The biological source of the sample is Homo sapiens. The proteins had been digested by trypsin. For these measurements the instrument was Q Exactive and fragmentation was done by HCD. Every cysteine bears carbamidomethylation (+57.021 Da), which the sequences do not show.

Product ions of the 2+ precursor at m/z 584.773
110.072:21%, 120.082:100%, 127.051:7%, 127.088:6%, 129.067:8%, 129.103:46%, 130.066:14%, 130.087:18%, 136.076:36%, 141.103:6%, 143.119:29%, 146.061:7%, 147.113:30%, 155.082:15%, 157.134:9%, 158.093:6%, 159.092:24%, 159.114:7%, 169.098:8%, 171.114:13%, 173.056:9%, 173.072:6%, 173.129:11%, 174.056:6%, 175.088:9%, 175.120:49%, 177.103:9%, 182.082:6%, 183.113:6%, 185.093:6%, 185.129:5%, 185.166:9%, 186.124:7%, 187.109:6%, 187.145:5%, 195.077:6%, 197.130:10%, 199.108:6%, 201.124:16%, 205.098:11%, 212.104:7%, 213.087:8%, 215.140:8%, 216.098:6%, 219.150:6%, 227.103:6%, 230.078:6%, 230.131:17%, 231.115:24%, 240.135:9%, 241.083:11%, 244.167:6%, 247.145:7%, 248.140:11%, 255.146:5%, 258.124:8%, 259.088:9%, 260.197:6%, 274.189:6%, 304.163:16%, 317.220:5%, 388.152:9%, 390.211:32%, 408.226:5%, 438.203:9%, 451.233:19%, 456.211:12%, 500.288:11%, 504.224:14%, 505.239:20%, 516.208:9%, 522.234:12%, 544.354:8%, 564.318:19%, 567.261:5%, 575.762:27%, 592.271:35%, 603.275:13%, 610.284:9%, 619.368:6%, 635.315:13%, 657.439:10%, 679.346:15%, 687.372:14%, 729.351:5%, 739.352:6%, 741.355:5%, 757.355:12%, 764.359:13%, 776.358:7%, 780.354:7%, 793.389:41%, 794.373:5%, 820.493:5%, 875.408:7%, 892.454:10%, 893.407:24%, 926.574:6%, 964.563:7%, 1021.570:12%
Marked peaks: 120.082 imm(F), 158.093 y1-NH3, 159.092 imm(W), 175.120 y1, 248.140 a2, 258.124 b2-H2O, 304.163 y2, 388.152 b3-NH3, 438.203 y6-H2O++, 504.224 y3-H2O, 516.208 b4-H2O, 522.234 y3, 575.762 parent-H2O++, 635.315 y4, 764.359 y5, 893.407 y6
Candidate: QFEEIW(diox)ER (strong)
Modified residues: dioxidation on W6; Elemental formula: C52H73N13O18; Explained intensity: 27%; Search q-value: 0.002; Source protein: Unconventional myosin-VI (MYO6, Q9UM54); Stretches of unproven order: Q1-F2